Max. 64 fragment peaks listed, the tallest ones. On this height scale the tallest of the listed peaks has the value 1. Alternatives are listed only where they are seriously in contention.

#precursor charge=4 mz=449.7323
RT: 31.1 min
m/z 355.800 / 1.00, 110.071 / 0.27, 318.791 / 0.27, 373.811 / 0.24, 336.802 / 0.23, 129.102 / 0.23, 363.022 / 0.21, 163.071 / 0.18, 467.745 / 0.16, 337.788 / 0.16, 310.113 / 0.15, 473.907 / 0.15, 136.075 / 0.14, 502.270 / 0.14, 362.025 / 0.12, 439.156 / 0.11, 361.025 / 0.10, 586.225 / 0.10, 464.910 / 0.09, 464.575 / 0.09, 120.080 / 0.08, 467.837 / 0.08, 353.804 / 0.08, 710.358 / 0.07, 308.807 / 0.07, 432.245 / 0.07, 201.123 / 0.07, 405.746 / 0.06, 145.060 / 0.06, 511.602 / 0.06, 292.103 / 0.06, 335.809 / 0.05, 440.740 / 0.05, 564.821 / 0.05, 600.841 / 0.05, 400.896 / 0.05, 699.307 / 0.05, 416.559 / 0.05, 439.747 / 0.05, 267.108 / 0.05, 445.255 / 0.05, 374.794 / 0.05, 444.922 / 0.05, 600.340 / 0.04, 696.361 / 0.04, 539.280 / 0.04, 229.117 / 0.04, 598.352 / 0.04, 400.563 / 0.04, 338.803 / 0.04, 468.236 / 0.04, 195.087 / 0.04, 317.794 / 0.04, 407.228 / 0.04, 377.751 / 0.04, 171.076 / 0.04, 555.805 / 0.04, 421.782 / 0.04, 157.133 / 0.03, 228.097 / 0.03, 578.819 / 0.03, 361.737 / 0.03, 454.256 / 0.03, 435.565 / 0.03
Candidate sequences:
  DGHEFIVKREHALTSG | very likely
Precursor error: -0.7 ppm
Bond coverage: 7 of 15
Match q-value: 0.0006
Order not shown by the fragments: D1-H3, V7-A12, S15-G16
Fragment matches: H immonium 110.071; F immonium 120.080; a2 145.060; y2 163.071; b3-H2O 292.103; b3 310.113; b4 439.156; b12+++ 473.907; b13+++ 511.602; b5 586.225; b6 699.307; b12++ 710.358

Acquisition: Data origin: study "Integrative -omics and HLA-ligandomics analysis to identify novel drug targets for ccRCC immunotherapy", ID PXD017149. Sample species: Homo sapiens. Sample conditions: material: tumor tissue; clinical group: clear cell renal cell carcinoma; extract: HLA class II peptides (Tü39 and L243 immunoprecipitation). Was there a digestion step? No, the peptides were measured without protease treatment. Setup: LTQ Orbitrap, HCD.